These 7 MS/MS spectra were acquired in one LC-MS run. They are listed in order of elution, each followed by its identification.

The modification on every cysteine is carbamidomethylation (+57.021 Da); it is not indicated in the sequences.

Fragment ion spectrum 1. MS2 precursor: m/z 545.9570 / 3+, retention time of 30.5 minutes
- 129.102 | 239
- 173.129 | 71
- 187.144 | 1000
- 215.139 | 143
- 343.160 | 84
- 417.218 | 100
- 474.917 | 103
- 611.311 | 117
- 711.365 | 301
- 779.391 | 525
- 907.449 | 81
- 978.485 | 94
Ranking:
#1 TITVDKAQPHQGGAGR, probability 90%
Residues the ladder does not order: T1-I2, T3-V4, D5-K6, P9-Q11, G12-R16
Peak identities: y5 at 417.218 | y8 at 779.391 | y9 at 907.449 | y10 at 978.485 | y12 2+ at 611.311 | y14 2+ at 711.365 | b2 at 215.139 | a2 at 187.144

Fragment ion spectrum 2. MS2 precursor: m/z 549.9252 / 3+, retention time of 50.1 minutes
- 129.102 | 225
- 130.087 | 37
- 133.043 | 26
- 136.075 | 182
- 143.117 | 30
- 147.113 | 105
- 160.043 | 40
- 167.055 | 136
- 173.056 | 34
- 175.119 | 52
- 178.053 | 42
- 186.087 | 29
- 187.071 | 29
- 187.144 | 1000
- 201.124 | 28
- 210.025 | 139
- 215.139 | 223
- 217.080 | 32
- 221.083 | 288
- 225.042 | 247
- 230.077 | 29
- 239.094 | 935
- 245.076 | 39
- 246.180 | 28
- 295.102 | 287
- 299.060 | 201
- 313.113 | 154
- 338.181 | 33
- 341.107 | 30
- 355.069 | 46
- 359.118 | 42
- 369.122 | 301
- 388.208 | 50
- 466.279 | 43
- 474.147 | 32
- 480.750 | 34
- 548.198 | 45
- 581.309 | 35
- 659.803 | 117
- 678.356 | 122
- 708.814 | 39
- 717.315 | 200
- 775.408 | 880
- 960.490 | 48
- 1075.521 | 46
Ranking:
#1 TLDGGEDGQPPDKYR, probability 99%
Residues the ladder does not order: T1-L2, G4-E6, G8-Q9
Peak identities: y1 at 175.119 | y2 at 338.181 | y3 at 466.279 | y4 at 581.309 | y5 at 678.356 | y6 at 775.408 | y6 2+ at 388.208 | y8 at 960.490 | y8 2+ at 480.750 | y9 at 1075.521 | y12 2+ at 659.803 | y13 2+ at 717.315 | b2 at 215.139 | y13-NH3 2+ at 708.814 | a2 at 187.144 | internal-DG at 173.056 | internal-GQ at 186.087 | internal-GE at 187.071 | internal-ED-CO at 217.080 | internal-DGG at 230.077 | internal-ED at 245.076 | internal-DGGE at 359.118 | Imm-Y at 136.075

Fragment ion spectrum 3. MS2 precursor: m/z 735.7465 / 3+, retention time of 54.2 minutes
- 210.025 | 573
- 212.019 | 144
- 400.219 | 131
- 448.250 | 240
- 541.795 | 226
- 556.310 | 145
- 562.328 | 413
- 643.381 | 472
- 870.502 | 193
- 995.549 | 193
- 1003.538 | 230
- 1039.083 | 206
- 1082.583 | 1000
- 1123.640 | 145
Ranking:
#1 KAAEGVKPVDKPDVQPQLGTK, probability 90%
Residues the ladder does not order: K1-A2, A3-E4, G5-V6, K7-D10, P12-D13, V14-Q15, P16-K21
Peak identities: y6 at 643.381 | y8 at 870.502 | y10 at 1082.583 | y10 2+ at 541.795 | y19 2+ at 1003.538 | b4 at 400.219 | b6 at 556.310 | b10 at 995.549 | b11 at 1123.640 | b11 2+ at 562.328

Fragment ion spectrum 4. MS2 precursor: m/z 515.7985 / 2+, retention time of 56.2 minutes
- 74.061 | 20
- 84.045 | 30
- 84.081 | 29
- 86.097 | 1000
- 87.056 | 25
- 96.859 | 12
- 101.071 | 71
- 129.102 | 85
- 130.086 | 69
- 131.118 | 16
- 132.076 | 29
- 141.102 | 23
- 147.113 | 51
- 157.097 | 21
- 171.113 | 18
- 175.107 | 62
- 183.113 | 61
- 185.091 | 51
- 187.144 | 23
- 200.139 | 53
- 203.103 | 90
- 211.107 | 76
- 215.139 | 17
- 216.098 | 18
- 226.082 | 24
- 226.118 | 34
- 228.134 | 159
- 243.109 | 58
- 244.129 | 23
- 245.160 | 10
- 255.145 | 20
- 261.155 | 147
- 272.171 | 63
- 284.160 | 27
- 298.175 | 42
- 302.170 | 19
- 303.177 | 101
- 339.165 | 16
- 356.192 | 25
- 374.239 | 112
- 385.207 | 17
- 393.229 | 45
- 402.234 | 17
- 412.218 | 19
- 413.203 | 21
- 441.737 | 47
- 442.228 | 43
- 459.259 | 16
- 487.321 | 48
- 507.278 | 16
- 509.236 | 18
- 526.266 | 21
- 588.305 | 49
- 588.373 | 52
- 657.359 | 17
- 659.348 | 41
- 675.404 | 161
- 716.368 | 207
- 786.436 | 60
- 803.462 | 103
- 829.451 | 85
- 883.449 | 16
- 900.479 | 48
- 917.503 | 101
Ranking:
#1 INQSTLLNK, probability 99%
Residues the ladder does not order: none
Peak identities: y1 at 147.113 | y2 at 261.155 | y3 at 374.239 | y4 at 487.321 | y5 at 588.373 | y6 at 675.404 | y7 at 803.462 | y7 2+ at 402.234 | y8 at 917.503 | y8 2+ at 459.259 | b2 at 228.134 | b3 at 356.192 | b6 at 657.359 | y1-H2O at 129.102 | y1-NH3 at 130.086 | y2-NH3 at 244.129 | y7-NH3 at 786.436 | y7-H2O 2+ at 393.229 | y8-NH3 at 900.479 | b2-NH3 at 211.107 | b3-NH3 at 339.165 | b5-H2O at 526.266 | a2 at 200.139 | internal-TL-CO at 187.144 | internal-TL at 215.139 | internal-QS at 216.098 | internal-NQ at 243.109 | internal-STL-H2O at 284.160 | internal-STL at 302.170 | Imm-T at 74.061 | Imm-Q-NH3 at 84.045 | Imm-K-NH3 at 84.081 | Imm-L/I at 86.097 | Imm-N at 87.056 | Imm-Q at 101.071
Likely interfering peptide: TTIGAGLDQR, 2+, precursor 516.28. Ions: b2 at 203.103 | y2 at 303.177 | y5 at 588.305 | y6 at 659.348 | y7 at 716.368 | y8 at 829.451

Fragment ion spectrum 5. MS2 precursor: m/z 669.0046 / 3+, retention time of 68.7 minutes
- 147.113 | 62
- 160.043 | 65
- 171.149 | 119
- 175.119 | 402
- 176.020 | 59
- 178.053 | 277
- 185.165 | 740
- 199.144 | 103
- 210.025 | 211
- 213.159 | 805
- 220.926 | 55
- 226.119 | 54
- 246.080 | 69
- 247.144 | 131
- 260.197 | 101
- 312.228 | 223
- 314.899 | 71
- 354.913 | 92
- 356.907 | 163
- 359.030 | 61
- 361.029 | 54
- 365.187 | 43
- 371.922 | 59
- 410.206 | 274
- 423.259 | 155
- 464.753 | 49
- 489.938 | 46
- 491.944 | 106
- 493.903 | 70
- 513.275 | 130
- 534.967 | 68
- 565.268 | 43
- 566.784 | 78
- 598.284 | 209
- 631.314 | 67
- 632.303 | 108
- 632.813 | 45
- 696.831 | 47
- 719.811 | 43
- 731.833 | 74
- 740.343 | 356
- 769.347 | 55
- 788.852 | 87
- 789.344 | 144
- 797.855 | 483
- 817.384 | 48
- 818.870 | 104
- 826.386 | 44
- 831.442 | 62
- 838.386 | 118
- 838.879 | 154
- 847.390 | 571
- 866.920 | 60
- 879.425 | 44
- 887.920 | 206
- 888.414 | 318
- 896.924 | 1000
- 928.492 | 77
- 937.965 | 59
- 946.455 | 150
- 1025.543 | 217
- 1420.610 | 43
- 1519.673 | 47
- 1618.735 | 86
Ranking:
#1 IVVVDSEMPSRGGSEMRR, probability 99%
Residues the ladder does not order: P9-R17
Peak identities: y1 at 175.119 | y10 2+ at 566.784 | y11 2+ at 632.303 | y12 2+ at 696.831 | y13 2+ at 740.343 | y14 2+ at 797.855 | y15 2+ at 847.390 | y16 2+ at 896.924 | y16 3+ at 598.284 | y17 2+ at 946.455 | b2 at 213.159 | b3 at 312.228 | y13-NH3 2+ at 731.833 | y14-H2O 2+ at 788.852 | y14-NH3 2+ at 789.344 | y15-H2O 2+ at 838.386 | y15-NH3 2+ at 838.879 | y16-H2O 2+ at 887.920 | y16-NH3 2+ at 888.414 | a2 at 185.165 | internal-VV-CO at 171.149 | internal-VV at 199.144

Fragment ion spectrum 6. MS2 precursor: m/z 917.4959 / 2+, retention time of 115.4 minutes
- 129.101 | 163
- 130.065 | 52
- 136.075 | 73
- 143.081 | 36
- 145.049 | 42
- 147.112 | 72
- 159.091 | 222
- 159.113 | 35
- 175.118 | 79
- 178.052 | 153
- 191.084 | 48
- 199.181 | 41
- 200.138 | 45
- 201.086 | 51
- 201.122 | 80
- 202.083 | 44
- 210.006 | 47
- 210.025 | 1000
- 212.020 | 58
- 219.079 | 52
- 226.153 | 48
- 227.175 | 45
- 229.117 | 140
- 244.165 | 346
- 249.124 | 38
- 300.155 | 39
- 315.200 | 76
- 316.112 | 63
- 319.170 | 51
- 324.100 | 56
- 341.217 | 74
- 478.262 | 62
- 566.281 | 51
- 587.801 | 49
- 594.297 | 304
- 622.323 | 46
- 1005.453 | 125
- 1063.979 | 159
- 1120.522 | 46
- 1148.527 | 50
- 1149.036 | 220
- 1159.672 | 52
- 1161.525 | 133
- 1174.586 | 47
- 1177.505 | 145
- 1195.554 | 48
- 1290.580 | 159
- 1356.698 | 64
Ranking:
#1 SMVDNKNVELLLYAPK, probability 90%
Residues the ladder does not order: S1-M2, V3-K6, N7-L11
Peak identities: y1 at 147.112 | y2 at 244.165 | y3 at 315.200 | y4 at 478.262 | y10 at 1159.672 | b2 at 219.079 | b11 2+ at 622.323 | b12 at 1356.698 | y1-H2O at 129.101 | y2-H2O at 226.153 | a2 at 191.084 | Imm-Y at 136.075

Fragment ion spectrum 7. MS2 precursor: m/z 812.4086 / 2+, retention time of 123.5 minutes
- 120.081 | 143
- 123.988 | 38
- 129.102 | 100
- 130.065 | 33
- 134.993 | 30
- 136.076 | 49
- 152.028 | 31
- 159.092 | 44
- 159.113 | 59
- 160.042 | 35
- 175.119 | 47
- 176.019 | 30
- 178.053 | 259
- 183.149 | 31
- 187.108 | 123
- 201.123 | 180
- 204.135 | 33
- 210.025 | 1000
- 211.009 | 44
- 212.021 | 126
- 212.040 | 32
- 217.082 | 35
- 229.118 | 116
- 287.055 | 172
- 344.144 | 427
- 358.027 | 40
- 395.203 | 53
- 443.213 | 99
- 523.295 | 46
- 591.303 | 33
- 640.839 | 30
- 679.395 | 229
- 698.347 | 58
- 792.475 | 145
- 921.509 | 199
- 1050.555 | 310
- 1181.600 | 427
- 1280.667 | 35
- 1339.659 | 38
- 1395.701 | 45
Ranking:
#1 DLDVMEELGVKGYR, probability 99%
Residues the ladder does not order: D1-L2, G9-V10, G12-Y13
Peak identities: y1 at 175.119 | y3 at 395.203 | y4 at 523.295 | y6 at 679.395 | y7 at 792.475 | y8 at 921.509 | y9 at 1050.555 | y10 at 1181.600 | y10 2+ at 591.303 | y11 at 1280.667 | y11 2+ at 640.839 | y12 at 1395.701 | y12 2+ at 698.347 | b2 at 229.118 | b3 at 344.144 | b4 at 443.213 | a2 at 201.123 | Imm-Y at 136.076

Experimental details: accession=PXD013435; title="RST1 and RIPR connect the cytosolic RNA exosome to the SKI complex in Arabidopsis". The sample was sourced from Arabidopsis thaliana. Protease: trypsin. Mass spectrometer used: Q Exactive.